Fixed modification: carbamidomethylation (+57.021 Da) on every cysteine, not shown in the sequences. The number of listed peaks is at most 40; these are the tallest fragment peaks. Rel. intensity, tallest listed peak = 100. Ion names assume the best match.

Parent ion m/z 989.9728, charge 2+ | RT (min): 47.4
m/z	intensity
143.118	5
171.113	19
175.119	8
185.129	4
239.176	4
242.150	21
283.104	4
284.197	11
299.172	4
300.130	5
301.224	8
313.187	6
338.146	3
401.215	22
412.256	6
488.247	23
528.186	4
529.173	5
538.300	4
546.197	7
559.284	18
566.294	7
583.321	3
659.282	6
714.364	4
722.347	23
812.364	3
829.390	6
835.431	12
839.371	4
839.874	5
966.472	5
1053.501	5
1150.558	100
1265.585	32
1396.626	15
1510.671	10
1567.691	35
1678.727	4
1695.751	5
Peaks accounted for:
y1 +R: 175.119
y3 +PE: 401.215
y4 +S: 488.247
y5 +A: 559.284
y6 +Y: 722.347
y7 +L: 835.431
y8 +M: 966.472
y9 +S: 1053.501
y10 +P: 1150.558
y11 +D: 1265.585
y12 +M: 1396.626
y13 +N: 1510.671
y14 +G: 1567.691
y15 +Q: 1695.751
b2 +VA: 171.113
b3 +L: 284.197
b4 +Q: 412.256
b6 +GN: 583.321
b7 +M: 714.364
b8 +D: 829.390
y15-17: 1678.727
y15-18^2+: 839.371
b6-17: 566.294
b8-17: 812.364
a2: 143.118
int(AL): 185.129
int(LQ): 242.150
int(LQG): 299.172
int(QGN): 300.130
int(ALQ): 313.187
y15-18^2+ iso1: 839.874
Best candidate: VALQGNMDPSMLYASPER
Certainty: near certain, 99%
Runners-up: none found
Calculated mass: 1977.9288 Da
Error: +1.1 ppm
Backbone bonds with an ion: 15 of 17
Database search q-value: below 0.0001
Protein: Uroporphyrinogen decarboxylase (hemE, Q7N960)
Residues: 286-303
Residues the ladder does not order: V1-A2, P16-E17

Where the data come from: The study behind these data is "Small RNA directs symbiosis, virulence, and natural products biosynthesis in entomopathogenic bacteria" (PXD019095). The analysed material came from Photorhabdus laumondii. The proteins were cleaved with trypsin. Acquired on Q Exactive.